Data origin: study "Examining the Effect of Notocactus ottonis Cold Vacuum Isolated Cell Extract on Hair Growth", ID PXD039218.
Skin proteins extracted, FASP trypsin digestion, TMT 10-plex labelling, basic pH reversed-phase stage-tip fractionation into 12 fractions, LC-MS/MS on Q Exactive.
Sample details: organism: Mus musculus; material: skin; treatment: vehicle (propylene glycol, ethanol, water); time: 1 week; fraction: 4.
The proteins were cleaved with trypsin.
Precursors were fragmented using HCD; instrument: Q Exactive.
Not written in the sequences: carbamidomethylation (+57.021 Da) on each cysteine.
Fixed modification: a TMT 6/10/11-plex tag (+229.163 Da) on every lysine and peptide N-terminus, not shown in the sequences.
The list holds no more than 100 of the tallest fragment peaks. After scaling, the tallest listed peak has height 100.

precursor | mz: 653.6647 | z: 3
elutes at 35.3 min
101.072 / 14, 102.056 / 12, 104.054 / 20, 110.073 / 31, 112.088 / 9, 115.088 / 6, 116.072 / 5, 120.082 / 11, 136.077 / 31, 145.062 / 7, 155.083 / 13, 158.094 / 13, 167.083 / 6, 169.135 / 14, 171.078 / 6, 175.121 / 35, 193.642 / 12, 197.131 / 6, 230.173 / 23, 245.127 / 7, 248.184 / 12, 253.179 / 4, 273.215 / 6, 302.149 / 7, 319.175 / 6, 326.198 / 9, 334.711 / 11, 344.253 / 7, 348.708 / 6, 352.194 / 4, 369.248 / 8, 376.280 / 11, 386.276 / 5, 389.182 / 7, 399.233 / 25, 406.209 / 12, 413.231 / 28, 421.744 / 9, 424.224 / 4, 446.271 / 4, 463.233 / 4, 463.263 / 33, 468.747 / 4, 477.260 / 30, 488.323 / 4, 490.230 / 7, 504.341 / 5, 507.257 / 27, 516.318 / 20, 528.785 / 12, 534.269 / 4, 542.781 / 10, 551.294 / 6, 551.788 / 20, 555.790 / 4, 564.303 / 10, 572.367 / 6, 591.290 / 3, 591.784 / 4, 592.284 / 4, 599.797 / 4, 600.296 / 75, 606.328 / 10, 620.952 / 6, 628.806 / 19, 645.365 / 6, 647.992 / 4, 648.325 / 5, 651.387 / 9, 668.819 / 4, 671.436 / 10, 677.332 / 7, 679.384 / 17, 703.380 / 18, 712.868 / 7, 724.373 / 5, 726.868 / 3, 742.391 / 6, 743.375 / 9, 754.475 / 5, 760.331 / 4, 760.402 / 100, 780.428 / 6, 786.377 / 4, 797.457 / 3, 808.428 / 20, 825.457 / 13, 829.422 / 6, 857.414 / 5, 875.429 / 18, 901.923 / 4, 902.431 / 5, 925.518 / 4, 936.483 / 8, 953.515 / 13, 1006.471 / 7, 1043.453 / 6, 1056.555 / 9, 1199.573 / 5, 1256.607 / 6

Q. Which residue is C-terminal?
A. The residue is arginine (R).

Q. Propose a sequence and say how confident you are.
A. RFYEQMN[Deamidated]GPVTSGSR (prob. 99%)

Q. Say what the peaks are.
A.
* 175.121 = y1
* 319.175 = y3
* 406.209 = y4
* 507.257 = y5
* 606.328 = y6
* 703.380 = y7
* 352.194 = y7 2+
* 760.402 = y8
* 875.429 = y9
* 1006.471 = y10
* 386.276 = b1
* 193.642 = b1 2+
* 348.708 = b3 2+
* 825.457 = b4
* 413.231 = b4 2+
* 953.515 = b5
* 477.260 = b5 2+
* 542.781 = b6 2+
* 1199.573 = b7
* 600.296 = b7 2+
* 1256.607 = b8
* 628.806 = b8 2+
* 677.332 = b9 2+
* 726.868 = b10 2+
* 158.094 = y1-NH3
* 245.127 = y2-NH3
* 302.149 = y3-NH3
* 389.182 = y4-NH3
* 490.230 = y5-NH3
* 742.391 = y8-H2O
* 743.375 = y8-NH3
* 857.414 = y9-H2O
* 516.318 = b2-NH3
* 679.384 = b3-NH3
* 808.428 = b4-NH3
* 936.483 = b5-NH3
* 468.747 = b5-NH3 2+
* 534.269 = b6-NH3 2+
* 591.290 = b7-H2O 2+
* 591.784 = b7-NH3 2+
* 668.819 = b9-NH3 2+
* 797.457 = a4
* 925.518 = a5
* 647.992 = parent-NH3 3+
* 145.062 = int SG
* 155.083 = int GP
* 169.135 = int PV-CO
* 197.131 = int PV
* 101.072 = Imm-Q
* 102.056 = Imm-E
* 104.054 = Imm-M
* 112.088 = Imm-R-NH3
* 120.082 = Imm-F
* 136.077 = Imm-Y
* 230.173 = cleaved tag
* 592.284 = b7-NH3 2+ iso1
* 648.325 = parent-NH3 3+ iso1